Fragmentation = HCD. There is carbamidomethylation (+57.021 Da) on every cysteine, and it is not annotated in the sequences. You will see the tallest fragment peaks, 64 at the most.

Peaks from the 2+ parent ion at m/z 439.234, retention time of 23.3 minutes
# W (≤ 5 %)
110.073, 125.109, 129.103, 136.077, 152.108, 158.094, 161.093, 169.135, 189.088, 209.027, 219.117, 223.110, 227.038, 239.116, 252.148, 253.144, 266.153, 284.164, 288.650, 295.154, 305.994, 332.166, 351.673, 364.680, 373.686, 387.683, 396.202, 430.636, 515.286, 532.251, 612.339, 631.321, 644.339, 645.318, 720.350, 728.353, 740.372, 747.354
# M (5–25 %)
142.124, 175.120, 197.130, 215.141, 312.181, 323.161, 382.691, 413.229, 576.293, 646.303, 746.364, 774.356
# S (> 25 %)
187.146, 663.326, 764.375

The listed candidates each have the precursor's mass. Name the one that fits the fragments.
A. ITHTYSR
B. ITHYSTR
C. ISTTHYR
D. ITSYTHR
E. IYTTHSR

Choice D (ITSYTHR).

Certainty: 99%
Annotated peaks: 175.12 y1 | 312.18 y2 | 413.23 y3 | 576.29 y4 | 288.65 y4++ | 663.33 y5 | 332.17 y5++ | 764.38 y6 | 382.69 y6++ | 215.14 b2 | 158.09 y1-NH3 | 295.15 y2-NH3 | 396.20 y3-NH3 | 645.32 y5-H2O | 646.30 y5-NH3 | 323.16 y5-H2O++ | 746.36 y6-H2O | 747.35 y6-NH3 | 373.69 y6-H2O++ | 197.13 b2-H2O | 284.16 b3-H2O | 187.15 a2 | 161.09 internal TS-CO | 189.09 internal TS | 239.12 internal TH | 110.07 imm. H | 136.08 imm. Y